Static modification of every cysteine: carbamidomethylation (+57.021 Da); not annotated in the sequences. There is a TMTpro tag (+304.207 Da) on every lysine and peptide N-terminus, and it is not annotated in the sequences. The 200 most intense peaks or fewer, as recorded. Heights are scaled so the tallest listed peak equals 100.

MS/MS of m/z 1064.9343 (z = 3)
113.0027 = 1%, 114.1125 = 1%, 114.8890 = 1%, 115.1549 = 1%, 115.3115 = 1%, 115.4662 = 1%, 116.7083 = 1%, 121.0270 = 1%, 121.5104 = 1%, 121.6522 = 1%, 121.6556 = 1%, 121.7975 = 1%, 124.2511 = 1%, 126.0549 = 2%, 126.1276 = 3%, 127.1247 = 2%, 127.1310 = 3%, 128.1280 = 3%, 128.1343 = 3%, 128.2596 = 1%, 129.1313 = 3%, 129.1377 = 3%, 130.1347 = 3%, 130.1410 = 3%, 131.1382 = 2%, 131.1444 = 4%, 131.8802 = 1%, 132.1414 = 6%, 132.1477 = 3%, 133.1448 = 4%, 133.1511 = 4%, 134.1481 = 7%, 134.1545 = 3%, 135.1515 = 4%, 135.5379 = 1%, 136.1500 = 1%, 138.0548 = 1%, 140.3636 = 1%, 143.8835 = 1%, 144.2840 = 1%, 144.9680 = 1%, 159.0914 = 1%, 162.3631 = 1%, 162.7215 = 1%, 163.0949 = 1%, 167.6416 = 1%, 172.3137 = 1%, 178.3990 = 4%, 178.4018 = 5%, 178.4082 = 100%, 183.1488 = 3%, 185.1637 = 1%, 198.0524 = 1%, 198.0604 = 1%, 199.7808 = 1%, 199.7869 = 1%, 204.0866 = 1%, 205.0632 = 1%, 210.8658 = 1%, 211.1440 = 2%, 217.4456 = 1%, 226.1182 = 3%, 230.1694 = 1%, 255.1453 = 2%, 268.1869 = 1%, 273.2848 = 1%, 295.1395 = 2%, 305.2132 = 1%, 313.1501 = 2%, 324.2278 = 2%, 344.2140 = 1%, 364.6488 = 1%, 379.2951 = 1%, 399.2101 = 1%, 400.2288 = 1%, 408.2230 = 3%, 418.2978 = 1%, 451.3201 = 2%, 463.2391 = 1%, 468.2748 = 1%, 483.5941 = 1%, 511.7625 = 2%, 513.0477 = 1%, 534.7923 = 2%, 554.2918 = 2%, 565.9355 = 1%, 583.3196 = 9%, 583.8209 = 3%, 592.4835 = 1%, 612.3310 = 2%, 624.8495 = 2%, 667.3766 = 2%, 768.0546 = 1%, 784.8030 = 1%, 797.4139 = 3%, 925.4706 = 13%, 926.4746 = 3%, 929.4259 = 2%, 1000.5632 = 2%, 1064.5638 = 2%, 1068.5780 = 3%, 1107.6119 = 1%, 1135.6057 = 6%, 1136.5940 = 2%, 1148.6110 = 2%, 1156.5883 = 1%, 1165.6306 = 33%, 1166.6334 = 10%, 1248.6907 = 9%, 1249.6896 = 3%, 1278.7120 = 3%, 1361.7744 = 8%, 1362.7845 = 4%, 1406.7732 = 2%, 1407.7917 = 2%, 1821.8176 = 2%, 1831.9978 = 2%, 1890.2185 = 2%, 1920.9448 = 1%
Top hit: YGSGQQPLILPQSIQLPPGQSLSVGAPR (90%)
Molecular formula: C137[13C]7H235N37[15N]2O42; Bonds covered: 12 of 27; Organism: Homo sapiens; Measured neutral mass: 3191.781 Da
What each peak is: 400.2288: y4, 1068.5780: y11, 534.7923: y11++, 1165.6306: y12, 583.3196: y12++, 1278.7120: y13, 1406.7732: y14, 1831.9978: y18, 468.2748: b1, 612.3310: b3, 797.4139: b5, 925.4706: b6, 1135.6057: b8, 1248.6907: b9, 1361.7744: b10, 255.1453: y2-NH3, 1148.6110: y12-NH3, 1107.6119: a8, 226.1182: GAP internal, 295.1395: PQS-H2O internal, 313.1501: PQS internal, 324.2278: PLI internal, 554.2918: PQSIQ internal, 667.3766: PQSIQL internal, 305.2132: intact tag, 126.1276: tag reporter, 127.1247: tag reporter, 127.1310: tag reporter, 128.1280: tag reporter, 128.1343: tag reporter, 129.1313: tag reporter, 129.1377: tag reporter, 130.1347: tag reporter, 130.1410: tag reporter, 131.1382: tag reporter, 131.1444: tag reporter, 132.1414: tag reporter, 132.1477: tag reporter, 133.1448: tag reporter, 133.1511: tag reporter, 134.1481: tag reporter, 134.1545: tag reporter, 135.1515: tag reporter, 583.8209: y12++ isotope, 926.4746: b6 isotope, 1166.6334: y12 isotope, 1249.6896: b9 isotope, 1362.7845: b10 isotope

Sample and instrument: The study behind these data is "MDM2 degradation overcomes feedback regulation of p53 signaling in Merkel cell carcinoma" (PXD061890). Biological source: Homo sapiens. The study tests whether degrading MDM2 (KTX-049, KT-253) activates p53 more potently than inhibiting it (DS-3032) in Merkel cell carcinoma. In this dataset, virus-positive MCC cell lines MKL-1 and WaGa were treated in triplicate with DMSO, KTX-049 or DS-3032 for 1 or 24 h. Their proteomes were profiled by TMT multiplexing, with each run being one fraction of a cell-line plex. The protease used was trypsin. Tandem mass spectra were obtained on Orbitrap Fusion Lumos by means of HCD fragmentation.